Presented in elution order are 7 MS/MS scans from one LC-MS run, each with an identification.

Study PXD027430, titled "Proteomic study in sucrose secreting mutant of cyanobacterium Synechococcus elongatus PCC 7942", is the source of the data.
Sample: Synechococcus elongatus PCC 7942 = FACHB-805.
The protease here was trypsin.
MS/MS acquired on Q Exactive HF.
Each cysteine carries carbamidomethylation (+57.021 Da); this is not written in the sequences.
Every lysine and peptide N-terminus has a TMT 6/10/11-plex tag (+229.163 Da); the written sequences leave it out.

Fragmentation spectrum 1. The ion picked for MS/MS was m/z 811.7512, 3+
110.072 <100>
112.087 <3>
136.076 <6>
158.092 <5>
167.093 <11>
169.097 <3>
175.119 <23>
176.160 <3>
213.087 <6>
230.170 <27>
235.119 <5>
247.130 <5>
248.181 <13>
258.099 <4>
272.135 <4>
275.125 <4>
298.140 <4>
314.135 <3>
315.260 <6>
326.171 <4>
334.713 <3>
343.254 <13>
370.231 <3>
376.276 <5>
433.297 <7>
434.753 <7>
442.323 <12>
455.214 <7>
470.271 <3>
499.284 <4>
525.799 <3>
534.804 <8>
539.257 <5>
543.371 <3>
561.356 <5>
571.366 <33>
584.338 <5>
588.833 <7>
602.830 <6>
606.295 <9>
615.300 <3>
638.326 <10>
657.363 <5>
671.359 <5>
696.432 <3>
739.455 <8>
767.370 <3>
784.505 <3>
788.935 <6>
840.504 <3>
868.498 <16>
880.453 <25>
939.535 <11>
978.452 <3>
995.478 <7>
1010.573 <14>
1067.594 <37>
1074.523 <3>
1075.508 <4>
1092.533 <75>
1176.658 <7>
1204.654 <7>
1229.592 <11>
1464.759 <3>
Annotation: imm(H) = 110.07 | imm(R-NH3) = 112.09 | imm(Y) = 136.08 | y1-NH3 = 158.09 | int. PA = 169.10 | y1 = 175.12 | int. PD = 213.09 | intact tag = 230.17 | int. HP = 235.12 | int. HH-CO = 247.13 | y2-NH3 = 272.14 | int. HH = 275.13 | int. EPA = 298.14 | a1 = 315.26 | int. VEP = 326.17 | b1 = 343.25 | b2 = 442.32 | int. PDLE = 455.21 | y4 = 539.26 | a3 = 543.37 | b3 = 571.37 | b10++ = 602.83 | y10-H2O++ = 606.30 | y10++ = 615.30 | y5 = 638.33 | b11++ = 671.36 | b5 = 739.46 | y6 = 767.37 | a6 = 840.50 | b6 = 868.50 | y7 = 880.45 | b7 = 939.54 | y8-NH3 = 978.45 | y8 = 995.48 | b8 = 1010.57 | b9 = 1067.59 | y9-H2O = 1074.52 | y9-NH3 = 1075.51 | y9 = 1092.53 | a10 = 1176.66 | b10 = 1204.65 | y10 = 1229.59
Leading candidate: LVEPAEAAGHHPDLEVSYNR (near certain)
PTMs: only the fixed ones; Precursor mass error: +1.2 ppm; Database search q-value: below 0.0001; Precursor neutral mass: 2432.232 Da

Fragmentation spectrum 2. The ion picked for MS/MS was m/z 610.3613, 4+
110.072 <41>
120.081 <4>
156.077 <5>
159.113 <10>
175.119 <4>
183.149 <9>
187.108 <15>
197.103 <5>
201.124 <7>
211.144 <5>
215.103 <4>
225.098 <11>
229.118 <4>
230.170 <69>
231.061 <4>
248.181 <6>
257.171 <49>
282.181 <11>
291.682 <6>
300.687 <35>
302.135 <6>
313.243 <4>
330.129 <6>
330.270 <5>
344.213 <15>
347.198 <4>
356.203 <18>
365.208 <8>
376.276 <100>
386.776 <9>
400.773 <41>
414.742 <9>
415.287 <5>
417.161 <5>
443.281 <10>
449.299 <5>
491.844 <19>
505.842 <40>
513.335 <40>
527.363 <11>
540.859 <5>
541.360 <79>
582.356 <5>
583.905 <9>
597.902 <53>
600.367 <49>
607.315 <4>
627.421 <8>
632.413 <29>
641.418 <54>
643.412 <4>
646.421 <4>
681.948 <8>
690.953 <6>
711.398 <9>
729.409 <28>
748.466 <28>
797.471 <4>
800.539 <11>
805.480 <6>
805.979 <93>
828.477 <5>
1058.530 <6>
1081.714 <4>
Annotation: imm(H) = 110.07 | int. SV-CO = 159.11 | int. PI-CO = 183.15 | int. SV = 187.11 | int. SH-CO = 197.10 | int. LS = 201.12 | int. PI = 211.14 | int. VD = 215.10 | int. SH = 225.10 | int. VE = 229.12 | intact tag = 230.17 | int. DD = 231.06 | y2++ = 257.17 | int. PIA = 282.18 | y3-H2O++ = 291.68 | y3++ = 300.69 | int. SVD = 302.14 | int. VDD = 330.13 | b1 = 344.21 | y4-H2O++ = 356.20 | y4++ = 365.21 | y1 = 376.28 | b3++ = 400.77 | y5++ = 414.74 | a2 = 415.29 | int. SVDD = 417.16 | b2 = 443.28 | b4++ = 449.30 | b5++ = 505.84 | y2 = 513.34 | b6++ = 541.36 | y3-H2O = 582.36 | b7++ = 597.90 | y3 = 600.37 | b8-H2O++ = 632.41 | b8++ = 641.42 | b9-H2O++ = 681.95 | b9++ = 690.95 | y4-H2O = 711.40 | y4 = 729.41 | b10++ = 748.47 | b11-NH3++ = 797.47 | b3 = 800.54 | b11++ = 805.98 | y5 = 828.48 | y7 = 1058.53 | b6 = 1081.71
Leading candidate: NVKPIALSVDDVESHK (near certain)
PTMs: only the fixed ones; Precursor mass error: +0.5 ppm; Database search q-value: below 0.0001; Precursor neutral mass: 2437.416 Da

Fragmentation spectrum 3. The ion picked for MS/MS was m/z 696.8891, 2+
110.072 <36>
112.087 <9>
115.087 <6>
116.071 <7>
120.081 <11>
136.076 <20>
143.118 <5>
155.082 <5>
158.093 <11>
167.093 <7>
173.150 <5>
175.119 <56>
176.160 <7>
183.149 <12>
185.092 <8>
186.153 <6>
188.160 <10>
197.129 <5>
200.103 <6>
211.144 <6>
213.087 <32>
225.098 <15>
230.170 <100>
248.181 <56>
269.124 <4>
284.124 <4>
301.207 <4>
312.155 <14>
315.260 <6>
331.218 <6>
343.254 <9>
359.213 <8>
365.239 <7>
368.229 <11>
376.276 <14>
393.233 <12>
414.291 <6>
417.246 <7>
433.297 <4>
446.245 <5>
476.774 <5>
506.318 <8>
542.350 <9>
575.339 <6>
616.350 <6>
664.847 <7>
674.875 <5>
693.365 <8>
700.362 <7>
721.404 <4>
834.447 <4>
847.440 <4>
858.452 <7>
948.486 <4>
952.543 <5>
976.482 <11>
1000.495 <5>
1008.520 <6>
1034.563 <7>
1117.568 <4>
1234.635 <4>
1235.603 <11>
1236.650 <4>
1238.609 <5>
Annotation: imm(R-NH3) = 112.09 | imm(F) = 120.08 | y1-NH3 = 158.09 | y1 = 175.12 | intact tag = 230.17 | a1 = 331.22 | b1 = 359.21 | y3-NH3 = 368.23 | b2 = 446.25 | b4 = 616.35 | y8 = 834.45 | b8 = 1008.52 | y10 = 1034.56
Leading candidate: ESLGFSGTPIR (near certain)
PTMs: only the fixed ones; Precursor mass error: +1.8 ppm; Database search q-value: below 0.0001; Precursor neutral mass: 1391.764 Da

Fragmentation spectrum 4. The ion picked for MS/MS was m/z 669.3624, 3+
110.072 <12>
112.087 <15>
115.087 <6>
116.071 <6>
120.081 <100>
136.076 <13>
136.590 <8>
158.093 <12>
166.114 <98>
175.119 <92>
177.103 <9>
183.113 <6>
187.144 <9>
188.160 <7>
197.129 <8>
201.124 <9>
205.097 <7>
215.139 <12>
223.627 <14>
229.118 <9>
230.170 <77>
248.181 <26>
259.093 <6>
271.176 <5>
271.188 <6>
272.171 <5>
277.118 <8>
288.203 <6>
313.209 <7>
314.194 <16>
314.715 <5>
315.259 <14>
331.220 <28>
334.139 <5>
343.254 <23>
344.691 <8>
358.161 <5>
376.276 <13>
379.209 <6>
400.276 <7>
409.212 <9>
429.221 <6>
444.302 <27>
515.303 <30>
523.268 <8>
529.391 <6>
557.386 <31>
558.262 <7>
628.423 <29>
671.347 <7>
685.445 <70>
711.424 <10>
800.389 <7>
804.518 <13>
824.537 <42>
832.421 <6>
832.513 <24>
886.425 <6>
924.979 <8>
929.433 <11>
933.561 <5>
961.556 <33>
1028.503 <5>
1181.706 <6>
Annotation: imm(R-NH3) = 112.09 | imm(F) = 120.08 | y1-NH3 = 158.09 | y2++ = 166.11 | y1 = 175.12 | int. GF-CO = 177.10 | int. TL-CO = 187.14 | int. TL-H2O = 197.13 | int. EV-CO = 201.12 | int. GF = 205.10 | int. TL = 215.14 | y3++ = 223.63 | int. EV = 229.12 | intact tag = 230.17 | int. EE = 259.09 | int. FE = 277.12 | y2-H2O = 313.21 | y2-NH3 = 314.19 | a1 = 315.26 | y2 = 331.22 | int. GFE = 334.14 | b1 = 343.25 | y5++ = 344.69 | int. EVE = 358.16 | y6++ = 409.21 | y3-NH3 = 429.22 | b2 = 444.30 | y8++ = 523.27 | a3 = 529.39 | b3 = 557.39 | y4-NH3 = 558.26 | b4 = 628.42 | y5-NH3 = 671.35 | b5 = 685.45 | y6-NH3 = 800.39 | a6 = 804.52 | y14++ = 832.42 | b6 = 832.51 | y7-NH3 = 929.43 | a7 = 933.56 | b7 = 961.56 | y8-NH3 = 1028.50
Leading candidate: LTLAGFEVEEIEDRR (near certain)
PTMs: only the fixed ones; Precursor mass error: -1.5 ppm; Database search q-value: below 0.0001; Precursor neutral mass: 2005.065 Da

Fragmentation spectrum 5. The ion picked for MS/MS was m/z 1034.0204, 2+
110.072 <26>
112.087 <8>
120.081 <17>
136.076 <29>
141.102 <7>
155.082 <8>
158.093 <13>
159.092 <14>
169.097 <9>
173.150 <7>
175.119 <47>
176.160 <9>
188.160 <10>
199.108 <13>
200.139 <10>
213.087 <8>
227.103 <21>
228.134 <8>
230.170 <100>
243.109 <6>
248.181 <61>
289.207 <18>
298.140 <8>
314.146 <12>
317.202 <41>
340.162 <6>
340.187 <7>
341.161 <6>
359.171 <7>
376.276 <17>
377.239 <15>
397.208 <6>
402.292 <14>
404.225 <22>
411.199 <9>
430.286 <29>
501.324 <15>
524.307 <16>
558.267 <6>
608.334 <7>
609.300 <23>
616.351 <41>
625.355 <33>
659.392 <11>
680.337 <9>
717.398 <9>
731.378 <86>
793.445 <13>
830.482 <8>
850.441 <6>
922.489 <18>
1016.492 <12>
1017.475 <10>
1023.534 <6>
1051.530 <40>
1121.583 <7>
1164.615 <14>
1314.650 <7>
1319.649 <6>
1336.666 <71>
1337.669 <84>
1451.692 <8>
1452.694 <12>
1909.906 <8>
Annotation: imm(R-NH3) = 112.09 | imm(F) = 120.08 | y1-NH3 = 158.09 | y1 = 175.12 | intact tag = 230.17 | a1 = 289.21 | int. NQA = 314.15 | b1 = 317.20 | int. PFN = 359.17 | a2 = 402.29 | y4 = 404.23 | b2 = 430.29 | b3 = 501.32 | int. PFNQA = 558.27 | b4 = 616.35 | y6 = 680.34 | b5 = 731.38 | y8 = 850.44 | y12-NH3 = 1319.65 | y12 = 1336.67 | y12 iso1 = 1337.67 | y13 = 1451.69 | y13 iso1 = 1452.69
Leading candidate: SLADDPFNQAVFEAASR (near certain)
PTMs: only the fixed ones; Precursor mass error: -0.4 ppm; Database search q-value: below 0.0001; Precursor neutral mass: 2066.026 Da

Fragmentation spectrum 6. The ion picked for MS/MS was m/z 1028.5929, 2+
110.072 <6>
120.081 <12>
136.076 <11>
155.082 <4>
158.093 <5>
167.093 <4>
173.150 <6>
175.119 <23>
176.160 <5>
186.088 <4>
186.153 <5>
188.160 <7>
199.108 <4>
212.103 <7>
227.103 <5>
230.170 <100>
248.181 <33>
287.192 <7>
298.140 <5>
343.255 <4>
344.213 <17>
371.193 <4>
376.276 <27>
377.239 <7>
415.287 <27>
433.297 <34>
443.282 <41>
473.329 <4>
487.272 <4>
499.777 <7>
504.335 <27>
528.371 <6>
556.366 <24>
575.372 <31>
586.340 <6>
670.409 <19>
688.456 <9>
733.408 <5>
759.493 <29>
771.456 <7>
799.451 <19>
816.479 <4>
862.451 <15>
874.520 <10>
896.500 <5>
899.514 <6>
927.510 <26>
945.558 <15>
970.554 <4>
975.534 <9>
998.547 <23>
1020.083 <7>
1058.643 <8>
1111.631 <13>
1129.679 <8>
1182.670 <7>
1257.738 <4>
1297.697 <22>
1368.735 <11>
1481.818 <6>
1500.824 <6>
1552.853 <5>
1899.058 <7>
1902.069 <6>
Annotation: intact tag = 230.17 | b1 = 287.19 | b2 = 344.21 | int. ALAD = 371.19 | y1 = 376.28 | a3 = 415.29 | y2 = 433.30 | b3 = 443.28 | y3 = 504.34 | a4 = 528.37 | b4 = 556.37 | y4 = 575.37 | b5 = 670.41 | y5 = 688.46 | y6 = 759.49 | a6 = 771.46 | b6 = 799.45 | y7 = 874.52 | a7 = 899.51 | b7 = 927.51 | y8 = 945.56 | a8 = 970.55 | b8 = 998.55 | precursor-NH3++ = 1020.08 | y9 = 1058.64 | b9 = 1111.63 | y10 = 1129.68 | b10 = 1182.67 | y11 = 1257.74 | b11 = 1297.70 | b12 = 1368.74 | b13 = 1481.82 | y13 = 1500.82 | b14 = 1552.85
Leading candidate: GGVINEQALADAIAAGK (near certain)
PTMs: only the fixed ones; Precursor mass error: -0.9 ppm; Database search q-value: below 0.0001; Precursor neutral mass: 2055.171 Da

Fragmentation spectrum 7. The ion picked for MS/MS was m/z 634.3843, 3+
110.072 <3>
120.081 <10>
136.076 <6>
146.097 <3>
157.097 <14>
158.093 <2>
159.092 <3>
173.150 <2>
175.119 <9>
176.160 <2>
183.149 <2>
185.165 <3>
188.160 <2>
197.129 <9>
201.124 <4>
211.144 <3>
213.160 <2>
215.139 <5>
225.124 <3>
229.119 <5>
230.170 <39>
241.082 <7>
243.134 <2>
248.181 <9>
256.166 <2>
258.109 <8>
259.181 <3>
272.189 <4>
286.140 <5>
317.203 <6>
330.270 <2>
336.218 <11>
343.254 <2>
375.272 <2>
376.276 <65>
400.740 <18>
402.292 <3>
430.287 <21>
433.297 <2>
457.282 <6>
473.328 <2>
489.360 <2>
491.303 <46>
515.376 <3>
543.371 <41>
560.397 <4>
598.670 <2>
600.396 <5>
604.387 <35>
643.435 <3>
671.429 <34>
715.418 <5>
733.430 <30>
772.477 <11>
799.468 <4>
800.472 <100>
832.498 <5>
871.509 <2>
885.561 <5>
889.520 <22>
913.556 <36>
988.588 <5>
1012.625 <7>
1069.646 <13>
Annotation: int. VG = 157.10 | int. LV-CO = 185.17 | int. VE-CO = 201.12 | int. LV = 213.16 | int. EL-CO = 215.14 | int. EL-H2O = 225.12 | int. VE = 229.12 | intact tag = 230.17 | int. EL = 243.13 | int. VGV = 256.17 | int. QE = 258.11 | int. GVE = 286.14 | b1 = 317.20 | y1 = 376.28 | a2 = 402.29 | b2 = 430.29 | y2 = 491.30 | a3 = 515.38 | b3 = 543.37 | y3 = 604.39 | a4 = 643.44 | b4 = 671.43 | y4-H2O = 715.42 | y4 = 733.43 | a5 = 772.48 | b5 = 800.47 | y5 = 832.50 | y6-H2O = 871.51 | a6 = 885.56 | y6 = 889.52 | b6 = 913.56 | y7 = 988.59 | b7 = 1012.63 | b8 = 1069.65
Leading candidate: SLLQELVGVELDK (near certain)
PTMs: only the fixed ones; Precursor mass error: +1.3 ppm; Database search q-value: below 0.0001; Precursor neutral mass: 1900.131 Da